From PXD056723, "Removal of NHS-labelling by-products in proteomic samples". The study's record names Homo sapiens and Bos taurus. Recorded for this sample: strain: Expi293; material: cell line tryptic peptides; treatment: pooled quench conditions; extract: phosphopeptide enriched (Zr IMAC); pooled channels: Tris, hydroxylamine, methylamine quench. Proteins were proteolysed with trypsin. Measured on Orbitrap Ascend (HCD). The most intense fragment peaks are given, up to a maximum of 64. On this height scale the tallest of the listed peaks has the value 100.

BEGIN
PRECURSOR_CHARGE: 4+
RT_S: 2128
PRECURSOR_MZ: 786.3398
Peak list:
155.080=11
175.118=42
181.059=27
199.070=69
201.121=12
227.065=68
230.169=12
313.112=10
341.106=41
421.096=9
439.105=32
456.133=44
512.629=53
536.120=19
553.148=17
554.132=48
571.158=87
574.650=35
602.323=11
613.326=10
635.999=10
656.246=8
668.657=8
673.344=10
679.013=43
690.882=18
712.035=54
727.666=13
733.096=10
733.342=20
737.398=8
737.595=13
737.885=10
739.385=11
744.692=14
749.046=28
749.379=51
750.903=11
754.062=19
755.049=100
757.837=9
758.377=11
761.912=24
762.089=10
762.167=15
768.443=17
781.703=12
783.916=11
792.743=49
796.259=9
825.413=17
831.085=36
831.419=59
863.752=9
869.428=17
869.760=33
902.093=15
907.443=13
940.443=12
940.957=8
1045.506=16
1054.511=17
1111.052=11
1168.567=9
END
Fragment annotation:
m/z 175.12: y1
m/z 602.32: y5
m/z 739.39: y6
m/z 768.44: y10^2+
m/z 512.63: y10^3+
m/z 574.65: y12^3+
m/z 668.66: y14^3+
m/z 744.69: y16^3+
m/z 825.41: y18^3+
m/z 863.75: y19^3+
m/z 902.09: y20^3+
m/z 227.07: b2-H3PO4
m/z 341.11: b3-H3PO4
m/z 456.13: b4-H3PO4
m/z 571.16: b5-H3PO4
Putative peptide: (ac)-S(ph)DNDDIEVES(ph)DADK(tmtpro)RAHHNALER
Probability: 99%
Mods: acetylation on the N-terminus, phosphorylation on S1, phosphorylation on S10 and a TMTpro tag on K14 | Monoisotopic mass: 3141.3362 Da | Neutral mass: 3141.330 Da | Order taken from the database: S1-N3, I6-E7, V8-E9, S10-D11, A12-D13, K14-H17, N19-E22